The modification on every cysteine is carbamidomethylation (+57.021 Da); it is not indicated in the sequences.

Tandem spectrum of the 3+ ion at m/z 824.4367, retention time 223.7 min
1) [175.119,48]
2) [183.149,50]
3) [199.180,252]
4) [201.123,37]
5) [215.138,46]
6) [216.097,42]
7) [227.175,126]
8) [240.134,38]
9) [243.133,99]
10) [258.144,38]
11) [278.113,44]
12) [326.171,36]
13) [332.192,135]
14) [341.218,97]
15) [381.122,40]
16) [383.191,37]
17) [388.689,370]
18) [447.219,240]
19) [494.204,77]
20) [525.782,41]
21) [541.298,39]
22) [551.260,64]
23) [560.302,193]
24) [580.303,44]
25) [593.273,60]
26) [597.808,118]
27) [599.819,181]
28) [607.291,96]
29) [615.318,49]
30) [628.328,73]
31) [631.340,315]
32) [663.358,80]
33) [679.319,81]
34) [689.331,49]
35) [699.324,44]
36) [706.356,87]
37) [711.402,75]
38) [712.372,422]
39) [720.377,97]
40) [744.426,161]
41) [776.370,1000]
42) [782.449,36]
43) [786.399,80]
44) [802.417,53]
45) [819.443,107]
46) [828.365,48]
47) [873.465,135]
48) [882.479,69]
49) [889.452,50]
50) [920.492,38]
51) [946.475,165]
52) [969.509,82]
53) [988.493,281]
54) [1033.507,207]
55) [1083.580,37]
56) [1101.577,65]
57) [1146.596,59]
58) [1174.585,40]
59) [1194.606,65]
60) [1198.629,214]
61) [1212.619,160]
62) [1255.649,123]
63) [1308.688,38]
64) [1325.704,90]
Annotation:
y1: 175.119
a2: 215.138
internal-ASG: 216.097
internal-SGL-18: 240.134
b2: 243.133
internal-SGL: 258.144
y8^2+: 388.689
b5: 541.298
y5: 551.260
b6-18: 580.303
y7-64: 615.318
y7: 679.319
b7: 711.402
y8-64: 712.372
y8: 776.370
y10-64: 882.479
y9: 889.452
y10: 946.475
y11-64: 969.509
y11: 1033.507
y12: 1146.596
b13-18: 1194.606
b13: 1212.619
b14-17: 1308.688
b14: 1325.704
Shortlist:
1. ELIGQGIANTASGLLSGLPGAGATM[+15.9949]R (99%)
Monoisotopic mass: 2470.2850 Da
Precursor mass error: +1.3 ppm
Intensity explained: 46%
Bonds covered: 12 of 25
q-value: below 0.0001
Neutral mass: 2470.288 Da

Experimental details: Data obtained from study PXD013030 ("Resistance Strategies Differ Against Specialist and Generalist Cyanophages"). Conditions of this sample: organism: Synechococcus; treatment: cyanophage infection. Proteins were digested with trypsin. Fragmentation: HCD; instrument: Q Exactive.